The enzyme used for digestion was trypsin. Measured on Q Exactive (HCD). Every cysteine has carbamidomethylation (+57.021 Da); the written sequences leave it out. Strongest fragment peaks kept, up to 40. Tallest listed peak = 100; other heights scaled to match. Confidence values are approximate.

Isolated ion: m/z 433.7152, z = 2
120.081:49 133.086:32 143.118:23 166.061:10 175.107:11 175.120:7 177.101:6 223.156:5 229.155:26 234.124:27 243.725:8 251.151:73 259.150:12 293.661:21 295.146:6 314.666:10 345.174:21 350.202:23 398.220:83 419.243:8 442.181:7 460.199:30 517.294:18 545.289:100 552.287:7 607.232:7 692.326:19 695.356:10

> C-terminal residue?
The residue is glycine (G).

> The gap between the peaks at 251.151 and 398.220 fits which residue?
That is a gap of 147.069, so it matches phenylalanine (F) (residue mass 147.068).

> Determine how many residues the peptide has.
Peptide length = 7 residues.

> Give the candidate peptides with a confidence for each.
1) LHFFM(+15.99)VG	95%

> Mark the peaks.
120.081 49 immonium F
133.086 32 none
143.118 23 none
166.061 10 none
175.107 11 y2
175.120 7 none
177.101 6 none
223.156 5 a2
229.155 26 none
234.124 27 none
243.725 8 none
251.151 73 b2
259.150 12 none
293.661 21 none
295.146 6 internal-FF
314.666 10 none
345.174 21 none
350.202 23 none
398.220 83 b3
419.243 8 none
442.181 7 internal-FFM(+15.99)
460.199 30 none
517.294 18 a4
545.289 100 b4
552.287 7 y5-CH4SO
607.232 7 none
692.326 19 b5
695.356 10 none

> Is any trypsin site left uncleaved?
Zero.

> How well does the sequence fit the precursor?
Referenced to the computed m/z of 433.7151, the error is +0.2 ppm.